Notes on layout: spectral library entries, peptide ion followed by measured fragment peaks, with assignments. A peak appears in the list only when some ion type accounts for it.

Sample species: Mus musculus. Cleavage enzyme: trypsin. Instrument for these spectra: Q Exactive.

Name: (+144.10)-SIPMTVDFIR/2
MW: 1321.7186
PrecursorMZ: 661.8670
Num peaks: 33
104.053 3 imm M
120.081 10 imm F
145.108 16 intact tag
158.092 3 y1-17
175.119 26 y1
201.106 5 int PM-28
204.145 12 a1
229.101 5 int PM
232.141 51 b1
271.177 5 y2-17
288.203 3 y2
312.138 4 int PMT-18
316.150 3 int TVD
317.230 10 a2
327.215 4 b2-18
330.148 7 int PMT
345.225 13 b2
418.246 3 y3-17
435.271 33 y3
533.274 4 y4-17
544.244 9 int PMTVD
550.297 4 y4
573.320 2 b4
649.363 3 y5
656.355 2 b5-18
691.311 2 int PMTVDF
750.415 8 y6
881.455 10 y7
888.463 3 b7
960.491 3 y8-18
961.483 5 y8-17
978.508 100 y8
1091.590 10 y9
Match confidence: near certain

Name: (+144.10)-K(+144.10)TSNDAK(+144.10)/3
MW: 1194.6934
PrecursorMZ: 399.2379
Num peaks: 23
145.108 24 intact tag
202.082 4 int SN
209.155 20 b1^2+
259.679 8 b2^2+
273.204 6 y1-18
291.214 63 y1
294.192 7 b3-18^2+
303.197 7 b3^2+
344.241 6 y2-18
351.212 4 b4-18^2+
360.219 14 b4^2+
362.252 100 y2
409.218 8 b5-17^2+
417.732 22 b5^2+
459.267 4 y3-18
460.249 4 y3-17
477.280 16 y3
574.293 4 y4-17
591.323 7 y4
678.352 6 y5
719.429 5 b4
779.402 5 y6
834.458 6 b5
Match confidence: near certain

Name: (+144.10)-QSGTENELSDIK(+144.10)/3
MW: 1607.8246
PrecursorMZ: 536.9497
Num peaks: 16
102.055 16 imm E
145.109 37 intact tag
273.168 20 b1
291.215 100 y1
404.299 84 y2
417.220 9 b3
500.260 19 b4-18
518.267 16 b4
519.327 20 y3
606.359 46 y4
647.312 28 b5
719.443 11 y5
761.356 41 b6
862.401 8 a7
873.370 6 b7-17
890.398 37 b7
Match confidence: near certain

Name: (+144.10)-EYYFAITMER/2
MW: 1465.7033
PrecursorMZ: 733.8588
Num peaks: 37
120.081 14 imm F
136.076 24 imm Y
145.108 45 intact tag
158.092 15 y1-17
175.119 100 y1
205.100 7 int TM-28
215.139 8 int IT
219.113 8 int FA
233.095 10 int TM
246.157 47 a1
261.090 8 int ME
274.152 66 b1
283.143 7 int YF-28
286.176 8 int AIT
287.135 16 y2-17
299.138 9 int YY-28
304.162 7 y2
311.139 10 int YF
327.133 11 int YY
382.176 15 int YFA
409.220 10 a2
418.175 11 y3-17
435.202 9 y3
437.215 44 b2
474.202 12 int YYF
519.221 11 y4-17
536.249 21 y4
545.241 8 int YYFA
572.281 25 a3
600.278 36 b3
649.333 17 y5
720.371 41 y6
747.347 25 b4
818.385 28 b5
867.439 55 y7
1030.503 47 y8
1193.565 60 y9
Match confidence: near certain